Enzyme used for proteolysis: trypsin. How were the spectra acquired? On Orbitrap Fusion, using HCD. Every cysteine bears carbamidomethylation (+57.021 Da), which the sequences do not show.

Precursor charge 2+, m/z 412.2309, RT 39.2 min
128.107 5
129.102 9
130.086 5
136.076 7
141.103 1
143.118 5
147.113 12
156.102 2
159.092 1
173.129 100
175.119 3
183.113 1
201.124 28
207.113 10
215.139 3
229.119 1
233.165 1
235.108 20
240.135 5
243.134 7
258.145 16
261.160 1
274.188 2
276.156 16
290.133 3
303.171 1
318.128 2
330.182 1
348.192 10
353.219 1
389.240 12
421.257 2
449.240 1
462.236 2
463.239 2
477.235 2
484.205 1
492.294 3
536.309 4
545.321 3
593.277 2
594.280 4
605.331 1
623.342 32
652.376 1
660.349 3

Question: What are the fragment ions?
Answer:
- y(1) +K, 147.113
- y(2) +E, 276.156
- y(3) +L, 389.240
- y(4) +F, 536.309
- y(5) +S, 623.342
- b(2) +SI, 201.124
- y(1)-H2O, 129.102
- y(1)-NH3, 130.086
- y(2)-H2O, 258.145
- y(5)-H2O, 605.331
- y(5)-H2O(2+), 303.171
- b(2)-H2O, 183.113
- a(2), 173.129
- int SF-CO, 207.113
- int LE-CO, 215.139
- int FL-CO, 233.165
- int SF, 235.108
- int LE, 243.134
- int FL, 261.160
- int ISF-H2O, 330.182
- int ISF, 348.192
- int SFLE, 477.235

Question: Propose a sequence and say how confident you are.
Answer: SISFLEK
Certainty: very strong, 99%
Could also be: none in contention

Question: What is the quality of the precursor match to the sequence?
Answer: The calculated value is m/z 412.2316, and the resulting error is -1.8 ppm.

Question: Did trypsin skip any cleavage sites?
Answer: No, none.

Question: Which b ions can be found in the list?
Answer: b2.

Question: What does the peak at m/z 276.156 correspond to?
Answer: What appears at m/z 276.156 is y(2), namely the last 2 residues (EK), charge 1+.